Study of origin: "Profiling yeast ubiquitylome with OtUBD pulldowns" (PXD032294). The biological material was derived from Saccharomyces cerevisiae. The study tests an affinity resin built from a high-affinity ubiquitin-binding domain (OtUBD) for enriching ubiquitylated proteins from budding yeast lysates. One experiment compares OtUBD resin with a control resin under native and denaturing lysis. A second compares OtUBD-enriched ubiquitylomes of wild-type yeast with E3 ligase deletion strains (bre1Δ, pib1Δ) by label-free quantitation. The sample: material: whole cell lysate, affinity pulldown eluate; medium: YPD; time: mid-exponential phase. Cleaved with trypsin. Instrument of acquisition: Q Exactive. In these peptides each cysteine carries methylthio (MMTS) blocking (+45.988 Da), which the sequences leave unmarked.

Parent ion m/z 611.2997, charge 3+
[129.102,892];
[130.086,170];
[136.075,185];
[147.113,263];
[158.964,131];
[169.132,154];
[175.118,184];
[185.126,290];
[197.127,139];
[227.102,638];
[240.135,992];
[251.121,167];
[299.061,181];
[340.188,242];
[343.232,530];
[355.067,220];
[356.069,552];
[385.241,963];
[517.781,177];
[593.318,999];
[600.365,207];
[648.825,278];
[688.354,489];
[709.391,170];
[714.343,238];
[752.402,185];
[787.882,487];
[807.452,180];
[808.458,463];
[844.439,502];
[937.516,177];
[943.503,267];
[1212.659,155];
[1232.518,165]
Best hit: GSLFMSEHVEDEKPVK
Conf.: 99%
Alternatives: nothing close
Mods: none
Chemical formula: C80H126N20O27S
Calculated mass: 1830.8822 Da
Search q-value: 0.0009
Precursor neutral mass: 1830.877 Da
Assigned peaks:
[129.102,892] (y1-H2O);
[130.086,170] (y1-NH3);
[136.075,185] (?);
[147.113,263] (y1);
[158.964,131] (?);
[169.132,154] (?);
[175.118,184] (?);
[185.126,290] (?);
[197.127,139] (?);
[227.102,638] (?);
[240.135,992] (b3-H2O);
[251.121,167] (?);
[299.061,181] (?);
[340.188,242] (?);
[343.232,530] (y3);
[355.067,220] (?);
[356.069,552] (?);
[385.241,963] (?);
[517.781,177] (?);
[593.318,999] (?);
[600.365,207] (y5);
[648.825,278] (y11++);
[688.354,489] (?);
[709.391,170] (?);
[714.343,238] (y12++);
[752.402,185] (?);
[787.882,487] (y13++);
[807.452,180] (?);
[808.458,463] (?);
[844.439,502] (y7);
[937.516,177] (?);
[943.503,267] (y8);
[1212.659,155] (?);
[1232.518,165] (b11)